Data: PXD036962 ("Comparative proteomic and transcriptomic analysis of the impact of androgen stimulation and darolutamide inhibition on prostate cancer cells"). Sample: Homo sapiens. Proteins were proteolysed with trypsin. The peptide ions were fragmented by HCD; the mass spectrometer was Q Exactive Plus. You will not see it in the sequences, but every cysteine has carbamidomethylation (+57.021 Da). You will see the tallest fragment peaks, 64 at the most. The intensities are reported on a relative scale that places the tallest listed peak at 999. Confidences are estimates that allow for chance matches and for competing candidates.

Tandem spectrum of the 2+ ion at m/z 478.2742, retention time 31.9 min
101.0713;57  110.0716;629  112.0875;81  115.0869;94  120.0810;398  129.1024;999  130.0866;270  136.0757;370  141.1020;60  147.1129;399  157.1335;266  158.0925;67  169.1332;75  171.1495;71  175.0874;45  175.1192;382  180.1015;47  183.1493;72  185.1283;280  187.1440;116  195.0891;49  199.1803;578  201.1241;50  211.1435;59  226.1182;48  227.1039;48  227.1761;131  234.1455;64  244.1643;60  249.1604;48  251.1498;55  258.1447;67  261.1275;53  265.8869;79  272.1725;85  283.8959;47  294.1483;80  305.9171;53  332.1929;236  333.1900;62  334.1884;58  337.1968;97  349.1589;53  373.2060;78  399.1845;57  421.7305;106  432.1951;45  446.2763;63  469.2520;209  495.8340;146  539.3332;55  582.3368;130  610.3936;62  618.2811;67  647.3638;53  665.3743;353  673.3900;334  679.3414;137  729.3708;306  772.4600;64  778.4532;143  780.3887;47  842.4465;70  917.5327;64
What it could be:
1. LLM(+15.99)LHGQK: 99%
Chemical formula: C42H74N12O11S
Intensity explained: 49%
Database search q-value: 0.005
From protein: Periodic tryptophan protein 2 homolog (PWP2, Q15269)
Taxon: Homo sapiens
Order not shown by the fragments: G6-Q7
What each peak is: 101.07 is immonium Q | 110.07 is immonium H | 129.10 is y1-H2O | 130.09 is y1-NH3 | 147.11 is y1 | 199.18 is a2 | 227.18 is b2 | 258.14 is y2-NH3 | 332.19 is y3 | 421.73 is y7^2 | 446.28 is p-CH4SO^2 | 469.25 is y4 | 582.34 is y5 | 665.37 is y6-CH4SO | 729.37 is y6 | 778.45 is y7-CH4SO